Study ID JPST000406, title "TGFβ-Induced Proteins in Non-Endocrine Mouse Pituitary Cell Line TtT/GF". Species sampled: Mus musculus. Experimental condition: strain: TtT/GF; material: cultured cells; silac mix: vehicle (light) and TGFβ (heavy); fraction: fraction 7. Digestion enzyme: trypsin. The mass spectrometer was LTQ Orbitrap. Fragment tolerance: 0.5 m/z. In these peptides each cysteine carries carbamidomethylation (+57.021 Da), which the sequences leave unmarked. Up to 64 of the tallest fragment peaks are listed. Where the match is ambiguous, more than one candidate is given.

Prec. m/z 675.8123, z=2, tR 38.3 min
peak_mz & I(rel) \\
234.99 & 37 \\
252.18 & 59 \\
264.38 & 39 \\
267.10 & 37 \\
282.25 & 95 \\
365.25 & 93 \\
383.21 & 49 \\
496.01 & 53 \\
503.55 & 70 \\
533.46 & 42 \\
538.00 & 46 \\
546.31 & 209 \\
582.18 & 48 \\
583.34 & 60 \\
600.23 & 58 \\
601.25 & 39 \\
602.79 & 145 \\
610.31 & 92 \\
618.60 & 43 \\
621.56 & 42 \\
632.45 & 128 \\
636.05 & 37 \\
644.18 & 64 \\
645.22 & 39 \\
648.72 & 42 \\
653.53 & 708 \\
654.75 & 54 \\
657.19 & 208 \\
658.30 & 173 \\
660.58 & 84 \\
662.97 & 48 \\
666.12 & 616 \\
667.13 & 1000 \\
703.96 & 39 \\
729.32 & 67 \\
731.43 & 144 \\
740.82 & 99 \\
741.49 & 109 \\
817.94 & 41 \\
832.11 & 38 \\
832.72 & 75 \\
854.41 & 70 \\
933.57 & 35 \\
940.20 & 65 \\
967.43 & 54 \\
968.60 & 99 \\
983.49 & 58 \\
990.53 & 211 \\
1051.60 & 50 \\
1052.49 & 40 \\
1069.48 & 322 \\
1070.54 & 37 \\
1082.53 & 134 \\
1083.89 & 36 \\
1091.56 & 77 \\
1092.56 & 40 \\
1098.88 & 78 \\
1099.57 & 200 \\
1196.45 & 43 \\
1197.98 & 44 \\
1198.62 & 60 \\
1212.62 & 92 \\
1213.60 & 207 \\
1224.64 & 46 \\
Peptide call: HNMNIGTWDEK(+6) - 0.99
Mods: a heavy SILAC label on K11
Matched intensity: 38%
Bonds covered: 8 of 10
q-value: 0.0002
Protein: YTH domain-containing family protein 3 (Ythdf3, Q8BYK6)
Residues: 272-282
Order not shown by the fragments: G6-T7, W8-D9
Peaks accounted for: 252.18 -> b2 | 282.25 -> y2 | 365.25 -> b3-H2O | 383.21 -> b3 | 583.34 -> y4 | 610.31 -> b5 | 667.13 -> precursor-H2O^2 | 741.49 -> y6 | 854.41 -> y7 | 968.60 -> y8 | 1051.60 -> b9-H2O | 1069.48 -> b9 | 1070.54 -> b9 M+1 | 1082.53 -> y9-NH3 | 1099.57 -> y9 | 1198.62 -> b10 | 1213.60 -> y10